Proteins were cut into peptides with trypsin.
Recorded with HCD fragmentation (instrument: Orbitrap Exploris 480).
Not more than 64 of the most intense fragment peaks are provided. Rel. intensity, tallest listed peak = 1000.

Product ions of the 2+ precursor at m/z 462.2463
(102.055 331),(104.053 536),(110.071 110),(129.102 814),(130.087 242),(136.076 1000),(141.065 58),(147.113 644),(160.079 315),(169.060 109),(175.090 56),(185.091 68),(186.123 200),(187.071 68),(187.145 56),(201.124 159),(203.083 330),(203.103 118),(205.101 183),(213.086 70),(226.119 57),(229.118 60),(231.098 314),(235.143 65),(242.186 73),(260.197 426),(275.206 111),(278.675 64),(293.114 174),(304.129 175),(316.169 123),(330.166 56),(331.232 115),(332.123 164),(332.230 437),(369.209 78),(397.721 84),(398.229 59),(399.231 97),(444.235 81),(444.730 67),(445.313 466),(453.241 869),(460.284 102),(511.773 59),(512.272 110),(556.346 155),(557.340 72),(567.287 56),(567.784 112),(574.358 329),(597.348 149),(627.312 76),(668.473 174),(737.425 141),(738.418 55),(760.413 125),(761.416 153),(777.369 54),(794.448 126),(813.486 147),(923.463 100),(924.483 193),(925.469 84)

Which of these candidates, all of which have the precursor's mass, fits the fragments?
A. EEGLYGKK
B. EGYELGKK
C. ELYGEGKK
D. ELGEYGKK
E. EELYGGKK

Final answer: B, EGYELGKK.

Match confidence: confident
Annotation:
102.055,a1+
129.102,y1-H2O+
130.087,y1-NH3+
136.076,imm(Y)
147.113,y1+
169.060,b2-H2O+
186.123,int. GK
187.071,b2+
275.206,y2+
278.675,y5-H2O++
293.114,int. YE
332.123,b3-H2O+
332.230,y3+
369.209,y6++
397.721,y7++
445.313,y4+
453.241,precursor-H2O++
556.346,y5-H2O+
557.340,y5-NH3+
574.358,y5+
737.425,y6+
777.369,b7+
794.448,y7+